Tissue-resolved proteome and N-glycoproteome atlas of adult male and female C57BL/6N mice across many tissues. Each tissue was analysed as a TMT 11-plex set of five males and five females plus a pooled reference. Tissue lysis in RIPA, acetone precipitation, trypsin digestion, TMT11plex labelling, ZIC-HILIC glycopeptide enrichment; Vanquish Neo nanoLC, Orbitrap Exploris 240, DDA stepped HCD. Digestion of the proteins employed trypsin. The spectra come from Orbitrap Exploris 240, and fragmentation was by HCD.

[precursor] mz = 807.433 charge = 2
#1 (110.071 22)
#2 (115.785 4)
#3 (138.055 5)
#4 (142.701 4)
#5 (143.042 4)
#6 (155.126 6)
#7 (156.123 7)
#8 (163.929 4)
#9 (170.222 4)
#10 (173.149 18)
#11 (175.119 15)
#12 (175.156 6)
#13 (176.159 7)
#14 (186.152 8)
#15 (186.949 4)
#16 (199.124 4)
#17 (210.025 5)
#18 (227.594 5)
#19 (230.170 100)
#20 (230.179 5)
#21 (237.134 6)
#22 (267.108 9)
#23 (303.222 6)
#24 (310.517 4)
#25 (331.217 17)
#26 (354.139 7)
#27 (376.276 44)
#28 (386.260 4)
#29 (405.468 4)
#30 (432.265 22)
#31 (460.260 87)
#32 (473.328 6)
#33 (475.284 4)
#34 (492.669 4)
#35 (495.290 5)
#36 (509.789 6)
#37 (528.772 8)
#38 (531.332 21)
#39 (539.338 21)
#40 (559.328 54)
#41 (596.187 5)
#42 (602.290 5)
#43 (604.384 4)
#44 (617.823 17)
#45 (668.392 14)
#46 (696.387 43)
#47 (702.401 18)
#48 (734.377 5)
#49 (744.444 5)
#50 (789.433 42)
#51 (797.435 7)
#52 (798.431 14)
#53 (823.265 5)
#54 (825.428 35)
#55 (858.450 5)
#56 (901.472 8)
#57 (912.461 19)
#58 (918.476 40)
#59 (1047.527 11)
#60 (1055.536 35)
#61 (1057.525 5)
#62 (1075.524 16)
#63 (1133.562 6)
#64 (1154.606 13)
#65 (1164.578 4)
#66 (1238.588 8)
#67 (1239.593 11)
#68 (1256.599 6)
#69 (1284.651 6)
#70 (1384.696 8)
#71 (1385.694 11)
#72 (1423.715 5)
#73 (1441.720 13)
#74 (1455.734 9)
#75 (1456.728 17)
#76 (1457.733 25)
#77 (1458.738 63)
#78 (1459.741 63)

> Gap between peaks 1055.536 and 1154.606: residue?
With a residue mass of 99.068, valine (V) matches the gap of 99.070.

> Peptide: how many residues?
Length: 9 residues.

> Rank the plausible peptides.
(+229.16)-TEVHESYYK(+229.16)
Match probability: 99%

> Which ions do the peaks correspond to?
110.071 -> immonium H, 230.170 -> tag ion, 237.134 -> int VH, 267.108 -> int HE, 303.222 -> a1, 331.217 -> b1, 354.139 -> int HES, 376.276 -> y1, 432.265 -> a2, 460.260 -> b2, 531.332 -> a3, 539.338 -> y2, 559.328 -> b3, 668.392 -> a4, 696.387 -> b4, 702.401 -> y3, 789.433 -> y4, 797.435 -> a5, 798.431 -> precursor-H2O^2, 825.428 -> b5, 912.461 -> b6, 918.476 -> y5, 1047.527 -> a7, 1055.536 -> y6, 1075.524 -> b7, 1154.606 -> y7, 1238.588 -> b8, 1239.593 -> b8 iso1

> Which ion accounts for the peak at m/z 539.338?
Identity of m/z 539.338: y2 - the last 2 residues (YK), charge 1+.

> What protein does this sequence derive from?
Peroxisomal acyl-coenzyme A oxidase 1 (Acox1, Q9R0H0), residues 644 to 652 (shared; other genes: 1).